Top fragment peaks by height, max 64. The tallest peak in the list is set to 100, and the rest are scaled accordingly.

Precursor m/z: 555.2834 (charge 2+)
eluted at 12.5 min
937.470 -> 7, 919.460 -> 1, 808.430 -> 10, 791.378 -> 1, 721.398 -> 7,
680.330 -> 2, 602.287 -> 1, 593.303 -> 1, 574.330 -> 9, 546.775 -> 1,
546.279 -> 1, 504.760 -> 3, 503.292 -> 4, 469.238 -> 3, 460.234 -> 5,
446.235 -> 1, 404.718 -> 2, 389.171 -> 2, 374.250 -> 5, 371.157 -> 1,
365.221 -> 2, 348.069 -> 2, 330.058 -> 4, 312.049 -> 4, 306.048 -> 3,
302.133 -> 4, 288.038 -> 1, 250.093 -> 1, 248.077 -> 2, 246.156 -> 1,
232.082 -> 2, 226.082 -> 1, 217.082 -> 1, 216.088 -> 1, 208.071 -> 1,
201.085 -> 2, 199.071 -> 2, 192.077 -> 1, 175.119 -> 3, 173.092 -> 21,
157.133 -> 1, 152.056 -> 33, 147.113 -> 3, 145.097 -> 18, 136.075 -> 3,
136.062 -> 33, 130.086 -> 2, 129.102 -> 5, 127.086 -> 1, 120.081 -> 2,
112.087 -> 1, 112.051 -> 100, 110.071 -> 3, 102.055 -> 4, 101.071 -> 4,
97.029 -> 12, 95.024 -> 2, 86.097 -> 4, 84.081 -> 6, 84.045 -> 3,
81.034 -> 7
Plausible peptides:
1. TAESFAEARK, probability 99%
Modifications: none; Theoretical neutral mass: 1108.5513 Da; Share of listed intensity explained: 34%; Bonds covered: 8 of 9; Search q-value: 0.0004; Protein match: M16 family peptidase (CCNA_02661, A0A0H3CB39); Protein's organism: Caulobacter vibrioides; Observed mass: 1108.552 Da; Stretches of unproven order: A8-R9
Peak identities: 84.045 immonium E-H2O, 84.081 immonium K-NH3, 102.055 immonium E, 112.087 immonium R-NH3, 120.081 immonium F, 129.102 y1-H2O, 130.086 y1-NH3, 145.097 a2, 147.113 y1, 173.092 b2, 302.133 b3, 371.157 b4-H2O, 374.250 y3, 404.718 y7(2+), 460.234 y8-H2O(2+), 469.238 y8(2+), 503.292 y4, 504.760 y9(2+), 546.279 parent-H2O(2+), 546.775 parent-H2O(2+) isotope, 574.330 y5, 721.398 y6, 808.430 y7, 919.460 y8-H2O, 937.470 y8

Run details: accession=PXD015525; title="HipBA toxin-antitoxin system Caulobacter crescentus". Taxon: Caulobacter vibrioides NA1000. Conditions of this sample: strain: NA1000; material: cells; genotype: wild type; time: exponential phase; medium: PYE; extract: SCX fraction, IMAC phosphopeptide enrichment. The peptides result from digestion with trypsin. Fragmentation: HCD; instrument: Q Exactive.